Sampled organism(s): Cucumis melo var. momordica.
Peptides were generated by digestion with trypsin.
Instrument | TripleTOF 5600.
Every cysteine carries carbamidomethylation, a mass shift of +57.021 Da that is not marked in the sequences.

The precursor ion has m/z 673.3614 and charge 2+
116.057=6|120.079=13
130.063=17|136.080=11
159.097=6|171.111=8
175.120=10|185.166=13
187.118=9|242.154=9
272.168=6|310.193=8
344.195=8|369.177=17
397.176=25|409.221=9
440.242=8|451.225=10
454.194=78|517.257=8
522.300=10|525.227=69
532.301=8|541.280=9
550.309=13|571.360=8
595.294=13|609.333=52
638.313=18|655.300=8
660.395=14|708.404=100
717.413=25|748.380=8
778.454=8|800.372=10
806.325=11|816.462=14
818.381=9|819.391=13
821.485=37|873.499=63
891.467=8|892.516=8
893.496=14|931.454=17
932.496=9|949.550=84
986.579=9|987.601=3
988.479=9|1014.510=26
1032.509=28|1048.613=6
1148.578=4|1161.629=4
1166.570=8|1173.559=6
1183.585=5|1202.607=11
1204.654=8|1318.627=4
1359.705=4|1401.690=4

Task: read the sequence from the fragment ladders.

Precursor m/z = 673.3614, charge = 2+, neutral mass = 1344.708 Da.

The y-ion series, read from the C-terminus, with a start of 19.018 (water plus a proton):
y1 175.120: +156.102 = R
y3 409.221: +234.101 = perhaps A + Y, or F + S, or H + P (order unknown)
y4 522.300: +113.079 = L/I
y5 609.333: +87.033 = S
y6 708.404: +99.071 = V
y7 821.485: +113.081 = L/I
y8 892.516: +71.031 = A
y9 949.550: +57.034 = G
y10 1048.613: +99.063 = V
MH+ exceeds the last y ion by 297.10, corresponding to perhaps C(+57.02) + H (order unknown)

We read the b series from the N-terminus, starting from a proton (1.007):
b? 397.176: +396.169 = an open gap
b? 454.194: +57.018 = G
b? 525.227: +71.033 = A
b? 638.313: +113.086 = L/I

Together the steps give [gap 297.10]VGALVSL[gap 234.101]R, with each open stretch written as its mass. Each L may be isoleucine.

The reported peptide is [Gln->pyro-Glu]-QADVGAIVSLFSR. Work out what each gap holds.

Gap 297.10 -> [Gln->pyro-Glu]-QAD (297.096)
Gap 234.101 -> FS (234.100)
Whole peptide: calculated 1344.704 Da, measured 1344.708.

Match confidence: 99%
Annotation:
175.120	y1
409.221	y3
522.300	y4
609.333	y5
708.404	y6
821.485	y7
892.516	y8
949.550	y9
1048.613	y10
397.176	b4
454.194	b5
525.227	b6
638.313	b7
369.177	a4
120.079	F immonium